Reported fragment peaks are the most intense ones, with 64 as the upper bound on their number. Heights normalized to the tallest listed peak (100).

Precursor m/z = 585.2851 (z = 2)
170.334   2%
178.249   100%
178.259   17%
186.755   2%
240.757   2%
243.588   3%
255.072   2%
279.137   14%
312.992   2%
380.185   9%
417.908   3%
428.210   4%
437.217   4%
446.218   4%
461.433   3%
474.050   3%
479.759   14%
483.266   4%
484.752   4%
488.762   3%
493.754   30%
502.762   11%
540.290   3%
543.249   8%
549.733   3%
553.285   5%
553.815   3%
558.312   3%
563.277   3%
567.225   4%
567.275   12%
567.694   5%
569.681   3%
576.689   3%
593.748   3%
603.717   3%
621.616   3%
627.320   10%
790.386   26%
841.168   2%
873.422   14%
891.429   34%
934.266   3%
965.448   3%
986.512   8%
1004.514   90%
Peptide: TPRGAGSYTIM[Oxidation]
ID confidence: 0.99
Mods: oxidation on M11
Monoisotopic mass: 1168.5547 Da
Mass error: +0.8 ppm
Matched intensity: 55%
Source protein: Filamin-A (FLNA, P21333)
Organism: Homo sapiens
Precursor neutral mass: 1168.556 Da
Stretches of unproven order: T1-A5
Assignments:
279.137 y2+ +IM[Oxidation]
380.185 y3+ +T
543.249 y4+ +Y
483.266 b5+
540.290 b6+ +G
627.320 b7+ +S
790.386 b8+ +Y
891.429 b9+ +T
446.218 b9++
1004.514 b10+ +I
502.762 b10++
873.422 b9-H2O+
437.217 b9-H2O++
986.512 b10-H2O+
493.754 b10-H2O++
553.285 precursor-CH4SO++

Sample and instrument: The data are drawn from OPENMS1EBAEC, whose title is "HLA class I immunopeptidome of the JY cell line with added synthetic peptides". Taxon: Homo sapiens. Sample conditions: strain: JY cell line. Undigested sample; no protease applied. Tandem mass spectra were obtained by CID.